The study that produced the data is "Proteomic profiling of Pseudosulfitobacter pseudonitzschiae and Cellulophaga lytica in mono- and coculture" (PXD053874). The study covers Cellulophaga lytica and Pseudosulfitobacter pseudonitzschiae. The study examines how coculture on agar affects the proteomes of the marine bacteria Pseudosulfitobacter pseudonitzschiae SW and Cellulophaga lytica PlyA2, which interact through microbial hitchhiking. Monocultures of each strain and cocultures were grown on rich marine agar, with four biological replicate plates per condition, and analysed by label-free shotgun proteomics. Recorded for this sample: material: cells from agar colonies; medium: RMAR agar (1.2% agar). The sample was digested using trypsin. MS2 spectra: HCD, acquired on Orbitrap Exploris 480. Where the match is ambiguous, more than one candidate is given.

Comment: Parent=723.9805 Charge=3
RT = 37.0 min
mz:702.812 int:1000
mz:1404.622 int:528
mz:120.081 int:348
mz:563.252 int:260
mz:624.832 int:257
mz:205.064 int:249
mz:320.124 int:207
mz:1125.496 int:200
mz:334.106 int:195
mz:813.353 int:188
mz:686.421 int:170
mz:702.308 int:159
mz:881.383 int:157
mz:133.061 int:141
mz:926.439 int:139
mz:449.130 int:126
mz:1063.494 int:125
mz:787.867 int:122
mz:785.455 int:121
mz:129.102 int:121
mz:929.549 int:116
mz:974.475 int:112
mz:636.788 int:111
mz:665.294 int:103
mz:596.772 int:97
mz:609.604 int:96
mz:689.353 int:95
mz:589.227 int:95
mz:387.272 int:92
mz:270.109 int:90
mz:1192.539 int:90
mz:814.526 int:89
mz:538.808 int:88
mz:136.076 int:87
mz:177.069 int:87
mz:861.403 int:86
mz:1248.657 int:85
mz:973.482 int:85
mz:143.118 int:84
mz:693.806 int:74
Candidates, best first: {"M(ox)GEDFGIPDEHIRFDDFGG": 0.99}
Calculated mass: 2168.9109 Da; Explained intensity: 62%; Protein's organism: Cellulophaga lytica
Peak annotations: y12²⁺ = 702.812, y12 = 1404.622, immonium F = 120.081, b2 = 205.064, int(DFG) = 320.124, b3 = 334.106, y7 = 813.353, b7-CH4SO = 702.308, y2 = 133.061, y8 = 926.439, b4 = 449.130, y9 = 1063.494, y14²⁺ = 787.867, y10²⁺ = 596.772, b6-CH4SO = 589.227, b3-CH4SO = 270.109, y10 = 1192.539, a2 = 177.069, y15²⁺ = 861.403, y12-H2O²⁺ = 693.806